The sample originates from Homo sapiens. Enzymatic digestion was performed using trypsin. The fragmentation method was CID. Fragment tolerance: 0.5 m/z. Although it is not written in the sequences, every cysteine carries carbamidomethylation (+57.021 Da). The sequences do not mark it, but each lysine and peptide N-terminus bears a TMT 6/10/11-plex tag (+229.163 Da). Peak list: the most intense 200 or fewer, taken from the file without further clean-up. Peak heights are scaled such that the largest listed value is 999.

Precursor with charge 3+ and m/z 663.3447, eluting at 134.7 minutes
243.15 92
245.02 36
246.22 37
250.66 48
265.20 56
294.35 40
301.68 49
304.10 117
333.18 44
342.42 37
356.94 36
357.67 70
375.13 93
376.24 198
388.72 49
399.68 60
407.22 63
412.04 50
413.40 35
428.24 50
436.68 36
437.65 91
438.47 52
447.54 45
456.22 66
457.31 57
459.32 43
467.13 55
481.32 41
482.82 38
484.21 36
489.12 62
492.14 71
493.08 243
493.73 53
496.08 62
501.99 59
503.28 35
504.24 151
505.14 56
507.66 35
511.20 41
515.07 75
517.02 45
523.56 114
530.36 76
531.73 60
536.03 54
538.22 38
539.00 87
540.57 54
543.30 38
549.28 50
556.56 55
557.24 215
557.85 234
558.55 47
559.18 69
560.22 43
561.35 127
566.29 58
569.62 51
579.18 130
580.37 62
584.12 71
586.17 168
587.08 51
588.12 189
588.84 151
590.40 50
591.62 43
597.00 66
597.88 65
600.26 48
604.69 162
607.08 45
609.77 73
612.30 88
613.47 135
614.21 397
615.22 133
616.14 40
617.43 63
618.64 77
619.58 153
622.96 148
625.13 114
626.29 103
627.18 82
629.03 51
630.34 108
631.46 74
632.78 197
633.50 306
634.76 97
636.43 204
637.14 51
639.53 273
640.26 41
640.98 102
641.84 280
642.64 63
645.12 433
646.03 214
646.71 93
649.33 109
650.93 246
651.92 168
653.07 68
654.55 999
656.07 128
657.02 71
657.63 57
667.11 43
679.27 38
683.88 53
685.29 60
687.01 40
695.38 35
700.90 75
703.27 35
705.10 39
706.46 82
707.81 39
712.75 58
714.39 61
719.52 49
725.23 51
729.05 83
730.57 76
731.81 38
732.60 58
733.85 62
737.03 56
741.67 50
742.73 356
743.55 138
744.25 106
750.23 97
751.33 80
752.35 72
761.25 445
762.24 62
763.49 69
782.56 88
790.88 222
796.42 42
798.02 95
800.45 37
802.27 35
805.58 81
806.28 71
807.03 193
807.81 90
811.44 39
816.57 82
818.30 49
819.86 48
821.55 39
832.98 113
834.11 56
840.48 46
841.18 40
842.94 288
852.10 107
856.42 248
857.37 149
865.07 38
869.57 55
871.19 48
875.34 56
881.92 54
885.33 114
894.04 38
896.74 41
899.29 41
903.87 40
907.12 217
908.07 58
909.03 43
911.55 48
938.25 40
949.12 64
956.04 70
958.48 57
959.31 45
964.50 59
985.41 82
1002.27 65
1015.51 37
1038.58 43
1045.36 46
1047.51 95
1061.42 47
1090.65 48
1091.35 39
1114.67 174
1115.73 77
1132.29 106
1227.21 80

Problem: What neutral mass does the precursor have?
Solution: 1987.012 Da, i.e. (m/z − 1.00728) × 3.

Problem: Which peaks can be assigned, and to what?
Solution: 304.10 is y2 | 375.13 is y3 | 504.24 is y4 | 633.50 is y5 | 761.25 is y6 | 437.65 is y7++ | 557.24 is b3 | 856.42 is b5 | 1114.67 is b7 | 614.21 is b8++ | 742.73 is b10++ | 842.94 is b12++ | 557.85 is b7++ or y9-H2O++ | 985.41 is b6 or y8-H2O | 505.14 is y4 iso1 | 762.24 is y6 iso1 | 857.37 is b5 iso1 | 1115.73 is b7 iso1

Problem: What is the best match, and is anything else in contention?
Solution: DLVWLEEIQEEAER
Chance of being right: 0.99

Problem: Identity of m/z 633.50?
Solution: m/z 633.50, ion y5, the last 5 residues (EEAER), charge 1+.